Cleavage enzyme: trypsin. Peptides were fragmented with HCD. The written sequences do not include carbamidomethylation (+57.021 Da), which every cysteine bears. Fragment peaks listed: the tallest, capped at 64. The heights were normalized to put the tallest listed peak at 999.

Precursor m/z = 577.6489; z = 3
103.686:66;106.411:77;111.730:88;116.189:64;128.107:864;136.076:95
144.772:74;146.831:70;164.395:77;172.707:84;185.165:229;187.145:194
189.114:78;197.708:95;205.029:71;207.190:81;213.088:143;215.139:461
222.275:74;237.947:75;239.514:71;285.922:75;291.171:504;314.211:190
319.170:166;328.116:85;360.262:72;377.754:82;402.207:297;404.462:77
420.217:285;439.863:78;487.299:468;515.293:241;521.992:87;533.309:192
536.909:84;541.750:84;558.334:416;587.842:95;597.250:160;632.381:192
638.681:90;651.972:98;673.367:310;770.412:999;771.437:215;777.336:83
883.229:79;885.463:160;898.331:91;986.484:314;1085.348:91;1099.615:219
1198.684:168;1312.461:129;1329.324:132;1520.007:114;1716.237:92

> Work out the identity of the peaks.
y7 770.412
a1 128.107
a2 291.171
y4 487.299
internal-TL 215.139
y5 558.334
y9 986.484
y6 673.367
b3-H2O 402.207
b3 420.217
b4-H2O 515.293
internal-TL-CO 187.145
internal-TLV 314.211
b2 319.170
internal-DP 213.088
immonium Y 136.076
internal-DPD 328.116

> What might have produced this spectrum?
[+42.0106]-LYTLVLTDPDAPSRK
Reliability: 0.99

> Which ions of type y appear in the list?
y4, y5, y6, y7 and y9.

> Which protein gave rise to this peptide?
Phosphatidylethanolamine-binding protein 1 (PEBP1, P30086), residues 63 to 77.